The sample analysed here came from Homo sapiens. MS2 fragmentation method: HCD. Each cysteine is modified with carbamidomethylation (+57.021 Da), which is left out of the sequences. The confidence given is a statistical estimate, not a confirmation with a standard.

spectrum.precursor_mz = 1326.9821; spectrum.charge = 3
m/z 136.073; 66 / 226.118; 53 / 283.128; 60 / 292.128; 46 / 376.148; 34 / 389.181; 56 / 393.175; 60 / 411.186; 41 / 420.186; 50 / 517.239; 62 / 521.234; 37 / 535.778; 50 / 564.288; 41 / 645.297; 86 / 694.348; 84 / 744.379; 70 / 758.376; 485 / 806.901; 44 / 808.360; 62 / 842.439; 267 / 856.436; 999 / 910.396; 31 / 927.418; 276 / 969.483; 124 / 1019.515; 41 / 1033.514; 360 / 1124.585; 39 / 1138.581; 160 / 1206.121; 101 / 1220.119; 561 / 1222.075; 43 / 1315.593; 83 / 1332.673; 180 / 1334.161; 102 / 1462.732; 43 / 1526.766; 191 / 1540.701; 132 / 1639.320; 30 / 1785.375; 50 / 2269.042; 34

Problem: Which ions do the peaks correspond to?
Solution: 283.128 y2, 411.186 y3, 927.418 y7, 1315.593 y10, 1540.701 y12, 535.778 b9 2+, 564.288 b10 2+, 694.348 b12 2+, 758.376 b13 2+, 806.901 b14 2+, 856.436 b15 2+, 969.483 b17 2+, 1033.514 b18 2+, 1138.581 b20 2+, 1220.119 b21 2+, 1332.673 b23 2+, 1462.732 b25 2+, 1526.766 b26 2+, 1639.320 b28 2+, 393.175 y3-H2O, 521.234 y4-H2O, 910.396 y7-NH3, 226.118 internal-QP, 292.128 internal-YQ, 389.181 internal-PYQ, 420.186 internal-QYQ, 517.239 internal-QPYQ, 645.297 internal-PQYQQ, 808.360 internal-PQYQQY

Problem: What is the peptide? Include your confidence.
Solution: RIGRFGYGYGPYQPVPEQPLYPQPYQPQYQQYT
Probability: 0.99